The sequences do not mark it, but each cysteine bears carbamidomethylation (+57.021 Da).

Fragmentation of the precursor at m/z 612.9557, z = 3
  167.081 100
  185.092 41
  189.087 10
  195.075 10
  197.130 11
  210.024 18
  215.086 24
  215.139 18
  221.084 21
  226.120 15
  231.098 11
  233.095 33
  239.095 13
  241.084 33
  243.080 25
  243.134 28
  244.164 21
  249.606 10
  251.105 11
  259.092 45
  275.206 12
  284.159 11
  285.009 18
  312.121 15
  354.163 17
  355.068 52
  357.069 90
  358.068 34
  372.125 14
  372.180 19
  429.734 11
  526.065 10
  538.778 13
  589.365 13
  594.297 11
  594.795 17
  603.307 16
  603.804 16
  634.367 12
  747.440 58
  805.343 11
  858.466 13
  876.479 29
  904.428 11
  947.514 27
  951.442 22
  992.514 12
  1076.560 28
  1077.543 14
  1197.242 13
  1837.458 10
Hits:
1. EMEELEEAEGTSNLKK - strong
Modifications: none | Formula: C75H125N19O32S | Precursor error: -0.3 ppm | Backbone bonds with an ion: 7 of 15 | Residues whose order the peaks leave open: E1-L5, G10-T11, S12-L14
Peak identities:
a2+	233.095
b2-H2O+	243.080
y2+	275.206
b3-H2O+	372.125
y8-H2O++	429.734
y10++	538.778
y5+	589.365
y11-H2O++	594.297
y11-NH3++	594.795
y11++	603.307
y11++ isotope	603.804
y7+	747.440
y8-H2O+	858.466
y8+	876.479
y9+	947.514
y10+	1076.560

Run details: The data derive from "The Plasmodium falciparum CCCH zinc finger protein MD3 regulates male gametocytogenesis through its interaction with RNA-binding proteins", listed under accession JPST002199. Recorded for this sample: organism: Plasmodium falciparum. Protease for the digest: trypsin. Fragmentation = HCD.